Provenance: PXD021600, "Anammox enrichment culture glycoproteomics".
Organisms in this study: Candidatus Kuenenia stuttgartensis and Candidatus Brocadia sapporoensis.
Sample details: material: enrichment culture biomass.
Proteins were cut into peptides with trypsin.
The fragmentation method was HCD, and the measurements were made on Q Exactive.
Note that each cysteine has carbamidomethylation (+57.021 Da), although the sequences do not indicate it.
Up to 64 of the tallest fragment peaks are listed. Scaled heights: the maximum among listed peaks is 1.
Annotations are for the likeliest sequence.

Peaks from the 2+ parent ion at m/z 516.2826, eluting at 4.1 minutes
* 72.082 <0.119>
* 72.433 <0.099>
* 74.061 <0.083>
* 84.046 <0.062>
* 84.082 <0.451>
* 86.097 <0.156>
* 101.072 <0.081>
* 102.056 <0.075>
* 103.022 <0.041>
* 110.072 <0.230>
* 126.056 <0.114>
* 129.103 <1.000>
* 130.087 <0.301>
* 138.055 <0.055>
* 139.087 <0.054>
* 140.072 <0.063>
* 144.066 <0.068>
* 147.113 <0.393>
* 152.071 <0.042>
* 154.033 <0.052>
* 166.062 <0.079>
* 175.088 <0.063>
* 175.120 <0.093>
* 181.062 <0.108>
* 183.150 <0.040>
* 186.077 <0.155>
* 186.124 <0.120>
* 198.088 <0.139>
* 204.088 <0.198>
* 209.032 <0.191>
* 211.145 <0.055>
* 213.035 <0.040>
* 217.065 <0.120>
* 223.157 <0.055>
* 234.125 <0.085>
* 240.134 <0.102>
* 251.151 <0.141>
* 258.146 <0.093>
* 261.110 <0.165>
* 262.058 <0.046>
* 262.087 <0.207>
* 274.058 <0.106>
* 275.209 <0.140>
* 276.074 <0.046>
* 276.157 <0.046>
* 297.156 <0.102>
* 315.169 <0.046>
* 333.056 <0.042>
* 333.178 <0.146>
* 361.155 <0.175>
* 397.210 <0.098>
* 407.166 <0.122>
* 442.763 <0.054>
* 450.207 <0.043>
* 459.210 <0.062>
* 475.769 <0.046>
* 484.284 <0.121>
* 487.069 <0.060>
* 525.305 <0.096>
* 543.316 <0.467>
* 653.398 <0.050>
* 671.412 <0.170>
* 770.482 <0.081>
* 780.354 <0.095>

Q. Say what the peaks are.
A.
129.10	y1-H2O
543.32	y5
84.08	immonium K-NH3
147.11	y1
130.09	y1-NH3
262.09	b2
361.16	b3
671.41	y6
86.10	immonium L/I
333.18	y3
198.09	b2-CH4SO
484.28	parent-CH4SO++
72.08	immonium V
297.16	b3-CH4SO
397.21	int PLGE
525.31	y5-H2O
258.15	y2-H2O
770.48	y7
102.06	immonium E
84.05	immonium E-H2O
442.76	y8++
653.40	y6-H2O
276.16	y2
315.17	y3-H2O

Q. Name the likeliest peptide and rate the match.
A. M[Oxidation]NVKPLGEK
Posterior probability: 99%

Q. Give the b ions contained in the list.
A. b2 and b3.

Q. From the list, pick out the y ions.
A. y1, y2, y3, y5, y6, y7 and y8.